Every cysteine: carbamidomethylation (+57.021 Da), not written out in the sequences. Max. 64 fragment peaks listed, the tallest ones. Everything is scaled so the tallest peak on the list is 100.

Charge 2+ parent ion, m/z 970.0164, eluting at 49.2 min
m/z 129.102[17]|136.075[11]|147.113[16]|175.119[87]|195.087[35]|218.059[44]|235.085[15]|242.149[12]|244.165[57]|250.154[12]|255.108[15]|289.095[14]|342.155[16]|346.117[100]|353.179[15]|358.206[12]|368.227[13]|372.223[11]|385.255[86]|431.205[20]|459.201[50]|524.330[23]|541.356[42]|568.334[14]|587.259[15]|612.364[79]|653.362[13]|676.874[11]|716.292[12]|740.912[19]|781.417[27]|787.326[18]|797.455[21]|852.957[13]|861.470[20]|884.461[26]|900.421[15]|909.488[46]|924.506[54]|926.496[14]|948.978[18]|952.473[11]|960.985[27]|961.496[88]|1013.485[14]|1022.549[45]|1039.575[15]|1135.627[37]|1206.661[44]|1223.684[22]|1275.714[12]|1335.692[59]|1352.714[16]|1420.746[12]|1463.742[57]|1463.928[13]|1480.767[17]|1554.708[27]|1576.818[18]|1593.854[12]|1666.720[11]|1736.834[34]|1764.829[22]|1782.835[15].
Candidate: GCQLQEALLQQERPIR
Chance of being right: 99%
Modifications: only the fixed ones
Molecular formula: C81H139N27O26S
Precursor error: +4.0 ppm
Share of listed intensity explained: 44%
Source protein: Fibrinogen beta chain (FGB, P02675)
Organism: Homo sapiens
Neutral mass: 1938.018 Da
Order not fixed by the main ion series: G1-C2, A7-L8, L9-E12, P14-I15
What each peak is:
m/z 346.117: b3
m/z 961.496: prec-NH3^2+
m/z 175.119: y1
m/z 385.255: y3
m/z 612.364: y10^2+
m/z 459.201: b4
m/z 909.488: y7-NH3
m/z 218.059: b2
m/z 541.356: y4
m/z 524.330: y4-NH3
m/z 797.455: y13^2+
m/z 431.205: a4
m/z 740.912: y12^2+
m/z 900.421: b8
m/z 587.259: b5
m/z 568.334: y9-NH3^2+
m/z 289.095: int CQ
m/z 368.227: y3-NH3
m/z 242.149: int QL

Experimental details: The sample analysed here came from Homo sapiens. The sample: clinical group: histologically normal; time: fetal; material: liver; extract: basic reversed-phase peptide fractionation; method: basic reversed-phase fractionation, LTQ Orbitrap Elite; fraction: 06. The experiment used HCD for fragmentation.